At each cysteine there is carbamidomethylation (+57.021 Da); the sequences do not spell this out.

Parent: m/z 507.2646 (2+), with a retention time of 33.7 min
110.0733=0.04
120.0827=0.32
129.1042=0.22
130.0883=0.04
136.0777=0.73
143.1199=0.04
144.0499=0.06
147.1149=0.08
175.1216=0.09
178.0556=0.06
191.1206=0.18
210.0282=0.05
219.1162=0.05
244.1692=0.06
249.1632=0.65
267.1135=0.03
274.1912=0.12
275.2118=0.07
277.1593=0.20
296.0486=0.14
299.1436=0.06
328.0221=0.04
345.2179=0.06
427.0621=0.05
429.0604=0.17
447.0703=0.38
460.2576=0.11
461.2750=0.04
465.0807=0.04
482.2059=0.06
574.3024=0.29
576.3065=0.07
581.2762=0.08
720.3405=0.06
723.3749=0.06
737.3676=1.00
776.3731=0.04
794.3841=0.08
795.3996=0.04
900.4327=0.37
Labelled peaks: {"y1 +R": 175.1216, "y2 +V": 274.1912, "y4 +GE": 460.2576, "y5 +N": 574.3024, "y6 +Y": 737.3676, "y7 +Y": 900.4327, "b2 +IY": 277.1593, "y6-NH3": 720.3405, "a2": 249.1632, "imm(Y)": 136.0777}
Interpretation: IYYNGEVR
Probability: 99%
Theoretical neutral mass: 1012.4978 Da; Intensity explained: 57%; Bond coverage: 6 of 7; Organism: Carnobacterium maltaromaticum; Measured neutral mass: 1012.515 Da; Stretches of unproven order: G5-E6
Probable second peptide in the scan: SQHEVLTFDADKK, charge 3, m/z 506.60; its peaks: y1 147.1149, y2 275.2118, y4 461.2750, b4 482.2059, y5 576.3065, b5 581.2762, y6 723.3749

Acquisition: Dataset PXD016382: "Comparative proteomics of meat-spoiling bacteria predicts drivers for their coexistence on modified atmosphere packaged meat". For digestion, trypsin was used. Tandem mass spectra were obtained on Q Exactive HF-X by means of HCD fragmentation.